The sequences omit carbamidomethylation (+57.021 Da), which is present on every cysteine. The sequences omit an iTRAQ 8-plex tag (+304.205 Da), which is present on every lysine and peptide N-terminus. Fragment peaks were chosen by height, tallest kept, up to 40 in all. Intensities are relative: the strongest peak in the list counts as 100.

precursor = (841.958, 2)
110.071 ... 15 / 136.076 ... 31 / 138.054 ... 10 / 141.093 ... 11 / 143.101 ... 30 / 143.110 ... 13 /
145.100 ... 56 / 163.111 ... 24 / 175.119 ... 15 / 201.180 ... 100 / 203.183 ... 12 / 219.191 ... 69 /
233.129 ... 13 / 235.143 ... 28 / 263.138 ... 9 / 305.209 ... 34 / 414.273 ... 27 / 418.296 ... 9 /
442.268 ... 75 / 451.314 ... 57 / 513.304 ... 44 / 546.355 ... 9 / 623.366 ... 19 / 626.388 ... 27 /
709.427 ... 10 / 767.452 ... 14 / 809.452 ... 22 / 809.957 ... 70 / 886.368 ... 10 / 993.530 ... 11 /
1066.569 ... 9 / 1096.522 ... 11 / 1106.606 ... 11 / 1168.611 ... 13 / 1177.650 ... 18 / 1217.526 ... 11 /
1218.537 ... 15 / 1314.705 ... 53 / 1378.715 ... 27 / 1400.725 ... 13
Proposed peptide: HALM[+15.9949]TWGDK, very strong, 99%
Backbone bonds with an ion: 5 of 8
From protein: Myosin regulatory light chain 2 (C7M84_013542, B7SNI3)
Species: Penaeus vannamei
Peaks accounted for:
- imm H, 110.071
- intact tag, 305.209
- a1, 414.273
- b1, 442.268
- y1, 451.314
- b2, 513.304
- y3, 623.366
- b3, 626.388
- b4-CH4SO, 709.427
- p-CH4SO 2+, 809.957
- y7-CH4SO, 1106.606

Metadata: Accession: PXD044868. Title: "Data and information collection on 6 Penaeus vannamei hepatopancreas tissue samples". The sample was prepared from Penaeus vannamei. Recorded for this sample: material: hepatopancreas; treatment: white spot syndrome virus infection; time: 12 h post infection. The peptides come from proteins digested with trypsin. The experiment used Q Exactive HF as its mass spectrometer.